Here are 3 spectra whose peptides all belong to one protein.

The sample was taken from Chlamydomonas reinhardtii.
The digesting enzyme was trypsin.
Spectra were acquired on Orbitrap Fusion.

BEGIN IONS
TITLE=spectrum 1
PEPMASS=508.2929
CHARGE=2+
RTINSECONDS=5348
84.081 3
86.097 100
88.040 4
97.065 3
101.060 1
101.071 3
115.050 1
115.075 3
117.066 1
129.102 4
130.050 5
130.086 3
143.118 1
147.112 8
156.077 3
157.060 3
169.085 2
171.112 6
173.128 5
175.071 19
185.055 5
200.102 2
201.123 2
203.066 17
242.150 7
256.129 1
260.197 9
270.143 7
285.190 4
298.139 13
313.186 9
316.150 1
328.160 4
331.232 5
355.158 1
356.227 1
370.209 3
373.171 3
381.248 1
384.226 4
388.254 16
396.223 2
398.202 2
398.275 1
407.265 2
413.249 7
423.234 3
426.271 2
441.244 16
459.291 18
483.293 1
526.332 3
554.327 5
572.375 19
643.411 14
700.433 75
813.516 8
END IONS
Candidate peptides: {"DSLGALAGAIK": 0.99}
Annotated peaks: 86.097 -> imm. L/I, 700.433 -> y8, 572.375 -> y6, 175.071 -> a2, 459.291 -> y5, 203.066 -> b2, 388.254 -> y4, 643.411 -> y7, 298.139 -> b3-18, 313.186 -> internal GALA, 260.197 -> y2, 813.516 -> y9, 147.112 -> y1, 242.150 -> internal LGA, 171.112 -> internal LG, 185.055 -> b2-18, 173.128 -> internal SL-28, 331.232 -> y3, 88.040 -> a1, 129.102 -> y1-18, 130.086 -> y1-17, 373.171 -> b4, 84.081 -> imm. K-17, 201.123 -> internal SL, 407.265 -> y9^2, 200.102 -> internal AGA, 355.158 -> b4-18, 143.118 -> internal LG-28, 316.150 -> b3

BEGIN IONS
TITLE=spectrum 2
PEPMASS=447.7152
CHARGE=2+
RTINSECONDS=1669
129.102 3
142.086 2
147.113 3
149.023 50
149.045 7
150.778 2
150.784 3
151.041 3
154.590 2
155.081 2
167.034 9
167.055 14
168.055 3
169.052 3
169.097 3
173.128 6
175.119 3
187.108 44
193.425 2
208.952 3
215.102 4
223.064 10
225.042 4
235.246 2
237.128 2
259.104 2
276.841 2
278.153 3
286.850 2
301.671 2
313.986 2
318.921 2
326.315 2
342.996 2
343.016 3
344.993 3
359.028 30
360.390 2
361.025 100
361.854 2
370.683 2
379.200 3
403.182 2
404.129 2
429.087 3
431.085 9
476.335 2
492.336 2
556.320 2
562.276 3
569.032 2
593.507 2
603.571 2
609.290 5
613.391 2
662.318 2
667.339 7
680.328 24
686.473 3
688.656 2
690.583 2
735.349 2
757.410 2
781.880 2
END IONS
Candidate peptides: {"DVATETMK": 0.98}
Annotated peaks: 187.108 -> a2, 680.328 -> y6, 609.290 -> y5, 215.102 -> b2, 278.153 -> y2, 379.200 -> y3, 147.113 -> y1, 129.102 -> y1-18, 403.182 -> internal ATET, 662.318 -> y6-18

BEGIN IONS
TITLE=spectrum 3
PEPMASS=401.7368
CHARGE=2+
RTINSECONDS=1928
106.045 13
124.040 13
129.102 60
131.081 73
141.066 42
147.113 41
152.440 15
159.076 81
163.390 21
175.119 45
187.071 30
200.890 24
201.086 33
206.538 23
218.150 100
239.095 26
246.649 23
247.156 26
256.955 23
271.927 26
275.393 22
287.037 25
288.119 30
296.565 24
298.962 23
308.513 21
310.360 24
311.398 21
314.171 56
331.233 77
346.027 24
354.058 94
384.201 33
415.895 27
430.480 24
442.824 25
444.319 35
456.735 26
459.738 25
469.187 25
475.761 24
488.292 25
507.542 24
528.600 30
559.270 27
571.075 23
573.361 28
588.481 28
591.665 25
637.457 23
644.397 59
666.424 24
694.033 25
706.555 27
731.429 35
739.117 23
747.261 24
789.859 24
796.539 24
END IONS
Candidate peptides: {"ASAEIIAK": 0.99}
Annotated peaks: 218.150 -> y2, 159.076 -> b2, 331.233 -> y3, 131.081 -> a2, 129.102 -> y1-18, 644.397 -> y6, 314.171 -> internal AEI, 141.066 -> b2-18, 147.113 -> y1, 444.319 -> y4, 731.429 -> y7, 288.119 -> internal SAE, 573.361 -> y5

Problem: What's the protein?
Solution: Elongation factor 3 (CHLRE_04g222700v5, A8ISZ1).

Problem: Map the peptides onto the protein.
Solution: ASAEIIAK (28-35), DVATETMK (200-207), DSLGALAGAIK (943-953).

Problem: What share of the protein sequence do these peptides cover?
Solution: Coverage by residue: 27 of 1053 (3%).